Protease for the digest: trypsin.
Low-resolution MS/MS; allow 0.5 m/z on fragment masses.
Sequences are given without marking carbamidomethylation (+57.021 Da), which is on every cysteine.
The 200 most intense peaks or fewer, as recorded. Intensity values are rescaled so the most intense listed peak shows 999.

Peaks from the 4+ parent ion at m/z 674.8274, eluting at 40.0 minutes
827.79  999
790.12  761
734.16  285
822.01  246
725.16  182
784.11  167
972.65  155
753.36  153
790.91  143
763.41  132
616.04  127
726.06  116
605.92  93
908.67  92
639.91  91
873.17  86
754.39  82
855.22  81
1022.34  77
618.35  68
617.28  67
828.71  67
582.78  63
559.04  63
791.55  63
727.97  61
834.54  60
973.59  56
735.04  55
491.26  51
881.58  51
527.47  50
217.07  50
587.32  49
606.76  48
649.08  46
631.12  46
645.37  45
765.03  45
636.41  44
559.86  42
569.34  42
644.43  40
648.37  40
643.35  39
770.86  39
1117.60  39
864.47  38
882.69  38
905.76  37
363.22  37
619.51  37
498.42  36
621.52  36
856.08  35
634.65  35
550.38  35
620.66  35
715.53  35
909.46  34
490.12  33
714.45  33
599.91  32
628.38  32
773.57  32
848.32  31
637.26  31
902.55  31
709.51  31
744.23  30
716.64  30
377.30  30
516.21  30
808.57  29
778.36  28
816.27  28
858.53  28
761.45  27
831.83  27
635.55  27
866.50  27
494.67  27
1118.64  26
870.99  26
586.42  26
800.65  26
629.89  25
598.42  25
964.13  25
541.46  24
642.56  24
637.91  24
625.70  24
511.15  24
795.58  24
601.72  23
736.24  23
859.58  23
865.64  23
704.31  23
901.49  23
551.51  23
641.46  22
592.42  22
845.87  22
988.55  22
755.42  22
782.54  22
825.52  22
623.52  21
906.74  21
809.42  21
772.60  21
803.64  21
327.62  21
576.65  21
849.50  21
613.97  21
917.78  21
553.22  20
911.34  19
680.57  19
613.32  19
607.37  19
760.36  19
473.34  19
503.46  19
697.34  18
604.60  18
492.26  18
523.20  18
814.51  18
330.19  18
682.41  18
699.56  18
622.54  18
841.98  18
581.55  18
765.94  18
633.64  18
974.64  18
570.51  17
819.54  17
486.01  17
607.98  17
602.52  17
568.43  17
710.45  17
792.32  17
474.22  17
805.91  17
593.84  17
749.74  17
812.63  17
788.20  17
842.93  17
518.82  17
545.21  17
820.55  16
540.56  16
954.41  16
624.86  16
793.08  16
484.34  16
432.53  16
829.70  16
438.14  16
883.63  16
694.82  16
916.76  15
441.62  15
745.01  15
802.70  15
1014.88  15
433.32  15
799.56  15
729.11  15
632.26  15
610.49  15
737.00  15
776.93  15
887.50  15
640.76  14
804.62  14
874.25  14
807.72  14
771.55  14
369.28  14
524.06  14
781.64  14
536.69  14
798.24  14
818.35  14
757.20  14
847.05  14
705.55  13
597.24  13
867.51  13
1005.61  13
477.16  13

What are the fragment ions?
ion	m/z
b2	217.07
y3	363.22
y4	491.26
y4 iso1	492.26
b5	516.21
b11++	616.04
y12-H2O++ or y12-NH3++	725.16
y12++	734.16
y6	753.36
y20+++ or y13++	790.12
y21+++	827.79
y14++	855.22
b15++	873.17
b16++	908.67
b17++	972.65
b9	988.55
b10	1117.60
b10 iso1	1118.64

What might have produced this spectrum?
SEIGEKQDTELQEKEAQVYQSEK [high]

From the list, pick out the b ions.
b2, b5, b9, b10, b11, b15, b16 and b17.

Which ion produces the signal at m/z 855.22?
m/z 855.22 is labelled y14++, which refers to the last 14 residues (ELQEKEAQVYQSEK), charge 2+.

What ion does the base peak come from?
m/z: 827.79 | Ion: y21+++ | Description: the last 21 residues (IGEKQDTELQEKEAQVYQSEK), charge 3+

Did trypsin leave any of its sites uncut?
Cleavage did not occur after K6 and K14; the total is 2.